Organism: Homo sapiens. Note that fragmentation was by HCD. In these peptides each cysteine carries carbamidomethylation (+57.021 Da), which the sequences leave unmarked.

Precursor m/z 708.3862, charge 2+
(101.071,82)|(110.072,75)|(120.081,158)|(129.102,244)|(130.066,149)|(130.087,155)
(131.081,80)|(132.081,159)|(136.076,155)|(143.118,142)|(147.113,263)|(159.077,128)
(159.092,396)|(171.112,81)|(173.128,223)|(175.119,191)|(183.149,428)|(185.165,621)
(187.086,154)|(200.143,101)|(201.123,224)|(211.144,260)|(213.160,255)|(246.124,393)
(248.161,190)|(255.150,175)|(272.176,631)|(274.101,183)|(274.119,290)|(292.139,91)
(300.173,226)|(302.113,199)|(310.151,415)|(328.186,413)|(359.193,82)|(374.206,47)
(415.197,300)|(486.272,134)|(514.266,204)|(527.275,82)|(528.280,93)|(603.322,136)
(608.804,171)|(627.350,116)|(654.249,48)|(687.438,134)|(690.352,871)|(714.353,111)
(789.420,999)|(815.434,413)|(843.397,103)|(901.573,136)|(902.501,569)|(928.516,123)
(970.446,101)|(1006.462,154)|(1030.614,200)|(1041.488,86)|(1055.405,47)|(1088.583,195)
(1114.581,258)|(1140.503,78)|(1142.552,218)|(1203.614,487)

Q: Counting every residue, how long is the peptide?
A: Peptide length = 12 residues.

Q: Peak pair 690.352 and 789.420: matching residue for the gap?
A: gap=99.068; residue=valine (V); residue mass=99.068

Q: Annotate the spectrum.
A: [(175.119, "y(1)+"), (603.322, "y(5)+"), (690.352, "y(6)+"), (789.420, "y(7)+"), (902.501, "y(8)+"), (1088.583, "y(9)+"), (1203.614, "y(10)+"), (213.160, "b(2)+"), (328.186, "b(3)+"), (514.266, "b(4)+"), (627.350, "b(5)+"), (185.165, "a(2)+"), (486.272, "a(4)+"), (415.197, "internal-IDW"), (528.280, "internal-IDWL"), (101.071, "imm Q"), (159.092, "imm W")]

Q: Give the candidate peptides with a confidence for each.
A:
1. VIDWLVSNQSVR (prob. 99%)

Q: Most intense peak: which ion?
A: m/z 789.420, ion y(7)+, the last 7 residues (VSNQSVR), charge 1+.

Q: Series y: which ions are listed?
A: y1, y5, y6, y7, y8, y9 and y10.

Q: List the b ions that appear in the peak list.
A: b2, b3, b4 and b5.

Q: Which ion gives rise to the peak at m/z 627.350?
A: The peak at m/z 627.350 is assigned to b(5)+, which represents the first 5 residues (VIDWL), charge 1+.